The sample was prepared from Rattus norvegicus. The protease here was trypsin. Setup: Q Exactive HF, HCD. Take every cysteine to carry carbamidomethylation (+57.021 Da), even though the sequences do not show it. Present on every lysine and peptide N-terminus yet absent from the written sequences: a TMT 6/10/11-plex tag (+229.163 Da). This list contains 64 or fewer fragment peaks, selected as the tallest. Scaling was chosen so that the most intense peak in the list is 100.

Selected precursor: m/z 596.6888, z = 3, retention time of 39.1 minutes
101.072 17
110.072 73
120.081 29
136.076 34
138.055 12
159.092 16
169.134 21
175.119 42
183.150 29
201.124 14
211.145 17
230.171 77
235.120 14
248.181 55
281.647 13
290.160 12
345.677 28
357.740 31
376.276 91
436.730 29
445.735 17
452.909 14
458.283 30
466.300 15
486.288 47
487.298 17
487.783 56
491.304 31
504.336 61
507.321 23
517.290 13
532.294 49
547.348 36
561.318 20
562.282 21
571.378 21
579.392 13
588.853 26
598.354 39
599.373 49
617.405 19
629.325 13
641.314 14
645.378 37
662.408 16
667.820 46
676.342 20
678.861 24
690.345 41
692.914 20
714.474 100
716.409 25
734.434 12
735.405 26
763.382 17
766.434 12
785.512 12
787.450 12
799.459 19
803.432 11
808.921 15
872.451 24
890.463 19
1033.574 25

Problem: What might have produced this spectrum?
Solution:
1. M(ox)GQQISLAPIQK | very strong

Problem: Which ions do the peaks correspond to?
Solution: imm. Q at 101.072, whole tag at 230.171, y(4)++ at 357.740, y(1) at 376.276, y(2) at 504.336, b(3) at 562.282, b(4) at 690.345, y(4) at 714.474, y(5) at 785.512, b(5) at 803.432, b(6)-H2O at 872.451, b(6) at 890.463

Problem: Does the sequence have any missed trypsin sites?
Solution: Missed cleavages: none.

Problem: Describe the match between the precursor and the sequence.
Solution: Theoretical m/z = 596.6866, thus error = +3.6 ppm.

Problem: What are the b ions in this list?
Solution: b3, b4, b5 and b6.

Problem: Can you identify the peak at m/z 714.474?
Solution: For m/z 714.474, the assignment is y(4): the last 4 residues (PIQK), charge 1+.